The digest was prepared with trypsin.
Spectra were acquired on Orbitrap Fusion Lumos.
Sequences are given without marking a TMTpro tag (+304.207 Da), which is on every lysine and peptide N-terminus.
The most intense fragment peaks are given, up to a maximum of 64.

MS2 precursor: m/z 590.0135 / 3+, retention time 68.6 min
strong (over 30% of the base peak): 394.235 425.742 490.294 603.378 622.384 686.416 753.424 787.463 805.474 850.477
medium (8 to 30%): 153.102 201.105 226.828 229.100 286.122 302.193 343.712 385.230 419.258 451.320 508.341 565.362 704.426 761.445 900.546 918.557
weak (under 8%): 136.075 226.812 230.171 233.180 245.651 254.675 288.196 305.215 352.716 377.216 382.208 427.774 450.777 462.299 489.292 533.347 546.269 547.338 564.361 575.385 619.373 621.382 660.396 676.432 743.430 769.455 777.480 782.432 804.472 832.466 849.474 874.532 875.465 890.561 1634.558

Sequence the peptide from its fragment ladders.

Charge 3+ and m/z 590.0135 put the neutral mass of the precursor at 1767.019 Da.

y ions: C-terminus first, starting mass water plus a proton (19.018):
y1 451.320: +432.302 = K(+304.21)
y2 508.341: +57.021 = G
y3 565.362: +57.021 = G
y4 622.384: +57.022 = G
y5 753.424: +131.040 = M
y6 850.477: +97.053 = P
Interval from the last y ion to the full peptide (MH+): 917.55 = a gap (residues unknown)

In the b series, reading runs from the N-terminus and begins at a proton (1.007):
b1 419.258: +418.251 = N with the terminal +304.21
b2 490.294: +71.036 = A
b3 603.378: +113.084 = L/I
b4 704.426: +101.048 = T
b5 805.474: +101.048 = T
b6 918.557: +113.083 = L/I

The peptide in the match is NALTTLPMGGGK, at 1767.021 Da by calculation. Note that the steps do not separate L from I.

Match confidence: high
Ion assignments:
622.384	y4
490.294	b2
850.477	y6
787.463	b5-H2O
603.378	b3
805.474	b5
753.424	y5
425.742	y6^2
686.416	b4-H2O
565.362	y3
704.426	b4
201.105	int PM-CO
508.341	y2
918.557	b6
451.320	y1
419.258	b1
900.546	b6-H2O
286.122	int PMG
229.100	int PM
890.561	a6
575.385	a3
676.432	a4
377.216	y5^2
462.299	a2
777.480	a5
305.215	tag ion
254.675	y2^2